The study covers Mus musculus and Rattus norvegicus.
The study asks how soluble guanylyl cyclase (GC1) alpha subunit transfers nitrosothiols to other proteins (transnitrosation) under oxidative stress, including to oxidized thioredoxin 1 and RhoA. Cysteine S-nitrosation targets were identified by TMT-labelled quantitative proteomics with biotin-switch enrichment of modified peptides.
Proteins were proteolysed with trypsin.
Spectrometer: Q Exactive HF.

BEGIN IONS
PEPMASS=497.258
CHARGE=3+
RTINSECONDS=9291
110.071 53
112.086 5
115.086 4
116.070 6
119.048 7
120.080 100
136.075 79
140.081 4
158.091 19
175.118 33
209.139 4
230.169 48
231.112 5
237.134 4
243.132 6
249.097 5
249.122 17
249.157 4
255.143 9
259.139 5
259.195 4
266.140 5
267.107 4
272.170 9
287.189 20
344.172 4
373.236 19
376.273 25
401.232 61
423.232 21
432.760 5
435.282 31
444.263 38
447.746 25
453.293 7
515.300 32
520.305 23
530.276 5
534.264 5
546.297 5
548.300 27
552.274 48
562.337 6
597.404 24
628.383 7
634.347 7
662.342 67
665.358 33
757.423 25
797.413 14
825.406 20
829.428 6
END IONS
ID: [+229.1629]-GNFNYIEFTR
Assignment confidence: near certain
Close rivals: n/a
PTMs: a TMT 6/10/11-plex tag on the N-terminus | Monoisotopic mass: 1488.7564 Da | Matched intensity: 65% | Precursor neutral mass: 1488.752 Da | Residues the ladder does not order: F8-T9
Fragment assignments: 120.080: imm. F; 136.075: imm. Y; 662.342: b4; 401.232: b2; 552.274: y4; 230.169: intact tag; 665.358: y5; 175.118: y1; 548.300: b3; 520.305: a3; 423.232: y3; 287.189: b1; 825.406: b5; 158.091: y1-NH3; 373.236: a2; 249.122: internal-FT; 797.413: a5; 634.347: a4; 243.132: internal-IE; 534.264: y4-H2O; 259.139: y2-NH3; 231.112: internal-FT-H2O; 112.086: imm. R-NH3; 259.195: a1